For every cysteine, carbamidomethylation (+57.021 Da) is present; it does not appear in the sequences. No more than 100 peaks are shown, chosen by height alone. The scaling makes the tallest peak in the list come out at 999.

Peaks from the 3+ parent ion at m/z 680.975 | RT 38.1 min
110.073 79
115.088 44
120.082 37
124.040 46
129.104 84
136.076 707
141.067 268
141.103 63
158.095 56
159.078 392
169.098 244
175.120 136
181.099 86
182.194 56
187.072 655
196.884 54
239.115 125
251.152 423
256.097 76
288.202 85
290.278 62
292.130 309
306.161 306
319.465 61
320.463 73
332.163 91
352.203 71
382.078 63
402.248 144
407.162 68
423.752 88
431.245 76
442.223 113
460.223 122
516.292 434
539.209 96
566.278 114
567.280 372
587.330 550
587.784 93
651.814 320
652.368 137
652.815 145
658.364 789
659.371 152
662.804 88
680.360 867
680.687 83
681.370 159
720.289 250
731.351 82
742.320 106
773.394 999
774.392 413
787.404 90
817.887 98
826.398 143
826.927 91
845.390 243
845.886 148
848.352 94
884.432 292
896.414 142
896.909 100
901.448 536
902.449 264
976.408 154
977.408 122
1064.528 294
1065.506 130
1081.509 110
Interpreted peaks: y1 at 175.120, y2 at 288.202, y3 at 402.248, y4 at 516.292, y5 at 587.330, y6 at 658.364, y7 at 773.394, y8 at 901.448, y9 at 1064.528, y14^2+ at 826.398, b2 at 187.072, b7 at 720.289, b8 at 848.352, b9 at 976.408, y1-NH3 at 158.095, y8-NH3 at 884.432, y8-H2O^2+ at 442.223, y10-H2O^2+ at 587.784, y11-H2O^2+ at 651.814, y14-NH3^2+ at 817.887, b3-H2O at 256.097, b6-H2O at 539.209, a2 at 159.078, internal-PA-CO at 141.103, internal-PA at 169.098, internal-YQ at 292.130, internal-PAY at 332.163, internal-PAYQ at 460.223, Imm-Y at 136.076, y6 isotope at 659.371, y7 isotope at 774.392, y8 isotope at 902.449, b9 isotope at 977.408
Sequence: GESDPAYQQYQDAANNLR as its M+1 isotope
Confidence in the match: fairly high, 90%
Next best: n/a
Modifications: none; Calculated monoisotopic mass: 2038.8981 Da; Bonds covered: 13 of 17; Source protein: Protein disulfide-isomerase A4 (PDIA4, P13667); Location: 314-331; Precursor neutral mass: 2039.903 Da (M+1 peak); Stretches of unproven order: G1-E2, S3-D4, P5-Y7

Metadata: The biological material was derived from Homo sapiens. The sample was digested using trypsin. The spectra were recorded with HCD fragmentation.